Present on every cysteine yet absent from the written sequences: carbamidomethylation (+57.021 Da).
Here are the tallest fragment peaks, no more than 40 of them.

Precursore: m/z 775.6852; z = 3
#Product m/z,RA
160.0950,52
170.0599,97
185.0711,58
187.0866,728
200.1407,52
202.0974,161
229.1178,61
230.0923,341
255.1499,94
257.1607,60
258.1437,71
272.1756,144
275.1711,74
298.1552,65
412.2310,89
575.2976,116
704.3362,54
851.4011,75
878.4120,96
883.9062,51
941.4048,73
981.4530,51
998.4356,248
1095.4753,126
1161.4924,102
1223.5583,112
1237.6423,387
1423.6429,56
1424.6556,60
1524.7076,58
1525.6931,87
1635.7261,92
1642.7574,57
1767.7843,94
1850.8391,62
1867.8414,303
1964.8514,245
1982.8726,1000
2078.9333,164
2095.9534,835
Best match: (+43.01)-WLDTNQTAEKDEFEYHQK
P(correct): 85%
Calculated mass: 2324.0346 Da
Precursor mass error: -0.3 ppm
Share of listed intensity explained: 63%
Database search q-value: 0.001
From protein: Uncharacterized protein (NEMVEDRAFT_v1g189485, A7SG65)
Organism: Nematostella vectensis
Identified fragments:
m/z 275.1711: y2
m/z 412.2310: y3
m/z 575.2976: y4
m/z 704.3362: y5
m/z 851.4011: y6
m/z 1095.4753: y8
m/z 1223.5583: y9
m/z 1423.6429: y11
m/z 1524.7076: y12
m/z 883.9062: y14^2
m/z 1867.8414: y15
m/z 1982.8726: y16
m/z 2095.9534: y17
m/z 230.0923: b1
m/z 257.1607: y2-18
m/z 258.1437: y2-17
m/z 1635.7261: y13-17
m/z 1850.8391: y15-17
m/z 1964.8514: y16-18
m/z 2078.9333: y17-17
m/z 202.0974: a1
m/z 229.1178: internal-LD
m/z 1424.6556: y11 M+1

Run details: Biological source: Nematostella vectensis. Enzymatic digestion was performed using trypsin. The data come from Q Exactive. Fragment peaks have been charge-reduced to 1+ wherever their charge could be determined.